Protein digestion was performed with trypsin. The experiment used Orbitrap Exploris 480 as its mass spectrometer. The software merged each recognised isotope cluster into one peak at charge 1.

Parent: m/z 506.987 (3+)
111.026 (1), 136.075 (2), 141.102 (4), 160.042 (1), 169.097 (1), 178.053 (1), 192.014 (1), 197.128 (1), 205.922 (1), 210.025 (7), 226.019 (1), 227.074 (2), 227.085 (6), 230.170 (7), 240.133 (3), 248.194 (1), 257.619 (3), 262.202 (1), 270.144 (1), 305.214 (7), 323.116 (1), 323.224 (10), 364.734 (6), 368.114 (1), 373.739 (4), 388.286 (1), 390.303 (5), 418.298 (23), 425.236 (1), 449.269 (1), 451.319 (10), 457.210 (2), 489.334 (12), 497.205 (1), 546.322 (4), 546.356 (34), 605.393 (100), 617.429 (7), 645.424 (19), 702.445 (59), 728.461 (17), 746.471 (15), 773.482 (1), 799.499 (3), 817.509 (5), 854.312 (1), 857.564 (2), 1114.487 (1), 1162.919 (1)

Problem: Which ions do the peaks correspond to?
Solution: 141.102 = int AP-CO, 169.097 = int AP, 270.144 = int TAP, 305.214 = intact tag, 390.303 = a(1)+, 418.298 = b(1)+, 451.319 = y(1)+, 489.334 = b(2)+, 546.356 = b(3)+, 605.393 = y(3)+, 617.429 = a(4)+, 645.424 = b(4)+, 702.445 = y(4)+, 728.461 = b(5)-H2O+, 746.471 = b(5)+, 773.482 = y(5)+, 799.499 = b(6)-H2O+, 817.509 = b(6)+

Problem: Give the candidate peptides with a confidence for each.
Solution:
1. (+304.21)-IAGVTAPPGK(+304.21), 99%